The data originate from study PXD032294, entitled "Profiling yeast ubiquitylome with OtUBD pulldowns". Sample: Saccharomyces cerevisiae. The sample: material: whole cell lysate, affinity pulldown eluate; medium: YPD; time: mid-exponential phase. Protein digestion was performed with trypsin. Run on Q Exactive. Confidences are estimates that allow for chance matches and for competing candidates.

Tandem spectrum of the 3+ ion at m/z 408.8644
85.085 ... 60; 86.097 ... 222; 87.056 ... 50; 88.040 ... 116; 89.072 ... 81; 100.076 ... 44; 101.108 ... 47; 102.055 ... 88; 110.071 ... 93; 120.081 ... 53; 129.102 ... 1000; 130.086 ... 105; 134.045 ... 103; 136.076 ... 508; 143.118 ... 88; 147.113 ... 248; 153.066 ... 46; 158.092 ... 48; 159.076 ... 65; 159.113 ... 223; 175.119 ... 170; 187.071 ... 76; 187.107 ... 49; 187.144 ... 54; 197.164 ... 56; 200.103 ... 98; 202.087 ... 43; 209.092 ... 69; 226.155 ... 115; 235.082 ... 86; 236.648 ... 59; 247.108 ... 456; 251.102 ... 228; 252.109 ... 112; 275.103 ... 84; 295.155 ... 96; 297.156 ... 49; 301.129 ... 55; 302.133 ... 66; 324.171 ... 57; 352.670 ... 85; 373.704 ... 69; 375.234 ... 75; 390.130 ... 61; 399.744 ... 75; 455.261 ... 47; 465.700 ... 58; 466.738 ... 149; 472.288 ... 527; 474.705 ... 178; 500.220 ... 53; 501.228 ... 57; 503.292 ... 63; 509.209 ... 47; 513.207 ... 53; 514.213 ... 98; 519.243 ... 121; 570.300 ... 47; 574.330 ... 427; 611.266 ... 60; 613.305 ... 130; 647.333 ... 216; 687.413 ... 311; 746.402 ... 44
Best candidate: EYDAVKENEK (firm)
Mods: none; Error: +3.6 ppm; Matched intensity: 36%; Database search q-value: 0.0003; Taxon: Saccharomyces cerevisiae; Measured neutral mass: 1223.571 Da
Fragment matches:
85.085 ... 60 <none>; 86.097 ... 222 <none>; 87.056 ... 50 <immonium N>; 88.040 ... 116 <immonium D>; 89.072 ... 81 <none>; 100.076 ... 44 <none>; 101.108 ... 47 <immonium K>; 102.055 ... 88 <a1>; 110.071 ... 93 <none>; 120.081 ... 53 <none>; 129.102 ... 1000 <y1-H2O>; 130.086 ... 105 <y1-NH3>; 134.045 ... 103 <none>; 136.076 ... 508 <immonium Y>; 143.118 ... 88 <none>; 147.113 ... 248 <y1>; 153.066 ... 46 <none>; 158.092 ... 48 <none>; 159.076 ... 65 <none>; 159.113 ... 223 <none>; 175.119 ... 170 <none>; 187.071 ... 76 <none>; 187.107 ... 49 <none>; 187.144 ... 54 <none>; 197.164 ... 56 <none>; 200.103 ... 98 <none>; 202.087 ... 43 <none>; 209.092 ... 69 <none>; 226.155 ... 115 <none>; 235.082 ... 86 <none>; 236.648 ... 59 <none>; 247.108 ... 456 <none>; 251.102 ... 228 <none>; 252.109 ... 112 <none>; 275.103 ... 84 <b2-H2O>; 295.155 ... 96 <none>; 297.156 ... 49 <none>; 301.129 ... 55 <none>; 302.133 ... 66 <none>; 324.171 ... 57 <y5^2>; 352.670 ... 85 <none>; 373.704 ... 69 <y6^2>; 375.234 ... 75 <none>; 390.130 ... 61 <b3-H2O>; 399.744 ... 75 <none>; 455.261 ... 47 <none>; 465.700 ... 58 <none>; 466.738 ... 149 <y8^2>; 472.288 ... 527 <none>; 474.705 ... 178 <none>; 500.220 ... 53 <none>; 501.228 ... 57 <y4-H2O>; 503.292 ... 63 <none>; 509.209 ... 47 <none>; 513.207 ... 53 <none>; 514.213 ... 98 <none>; 519.243 ... 121 <y4>; 570.300 ... 47 <none>; 574.330 ... 427 <none>; 611.266 ... 60 <none>; 613.305 ... 130 <none>; 647.333 ... 216 <y5>; 687.413 ... 311 <none>; 746.402 ... 44 <y6>
Likely interfering peptide: KLAQSIR (2+, m/z 408.26): y1 = 175.119, y3 = 375.234, y4 = 503.292, y5 = 574.330, y6 = 687.413